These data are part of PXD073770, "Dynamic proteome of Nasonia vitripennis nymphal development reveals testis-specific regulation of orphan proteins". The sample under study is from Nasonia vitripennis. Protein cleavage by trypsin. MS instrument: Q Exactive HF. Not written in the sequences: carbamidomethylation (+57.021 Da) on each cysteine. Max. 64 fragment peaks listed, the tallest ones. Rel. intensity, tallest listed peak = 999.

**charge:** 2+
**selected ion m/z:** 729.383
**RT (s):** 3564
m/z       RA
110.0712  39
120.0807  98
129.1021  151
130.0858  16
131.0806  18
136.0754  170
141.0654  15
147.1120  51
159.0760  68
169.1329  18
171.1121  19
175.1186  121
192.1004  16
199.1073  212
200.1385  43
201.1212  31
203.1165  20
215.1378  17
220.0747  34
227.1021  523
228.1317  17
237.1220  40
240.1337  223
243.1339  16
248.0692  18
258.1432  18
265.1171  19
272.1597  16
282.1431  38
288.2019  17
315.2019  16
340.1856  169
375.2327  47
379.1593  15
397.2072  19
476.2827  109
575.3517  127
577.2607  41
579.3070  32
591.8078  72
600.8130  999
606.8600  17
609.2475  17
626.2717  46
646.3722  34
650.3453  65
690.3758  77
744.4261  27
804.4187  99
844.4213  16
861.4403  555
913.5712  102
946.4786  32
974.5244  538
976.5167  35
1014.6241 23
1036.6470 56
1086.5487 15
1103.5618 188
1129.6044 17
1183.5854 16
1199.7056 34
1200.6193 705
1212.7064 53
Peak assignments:
175.12,y1 +R
288.20,y2 +L
375.23,y3 +S
476.28,y4 +T
575.35,y5 +V
690.38,y6 +D
804.42,y7 +N
861.44,y8 +G
974.52,y9 +L
1103.56,y10 +E
1200.62,y11 +P
600.81,y11^2+
650.35,y12^2+ +V
159.08,b2 +AS
258.14,b3 +V
844.42,y8-17
1086.55,y10-17
1183.59,y11-17
591.81,y11-18^2+
141.07,b2-18
240.13,b3-18
579.31,b6-18
131.08,a2
171.11,internal-LG
199.11,internal-PE-28
201.12,internal-VT
215.14,internal-EL-28
227.10,internal-PE
243.13,internal-EL
340.19,internal-PEL
397.21,internal-PELG
626.27,internal-PELGND
Proposed peptide: ASVPELGNDVTSLR [99%]
PTMs: none
Calculated monoisotopic mass: 1456.7522 Da
Explained intensity: 80%
Bond coverage: 12 of 13
From protein: Talin-1 (A0A7M7H5R8)
Protein positions: 540-553
Organism: Nasonia vitripennis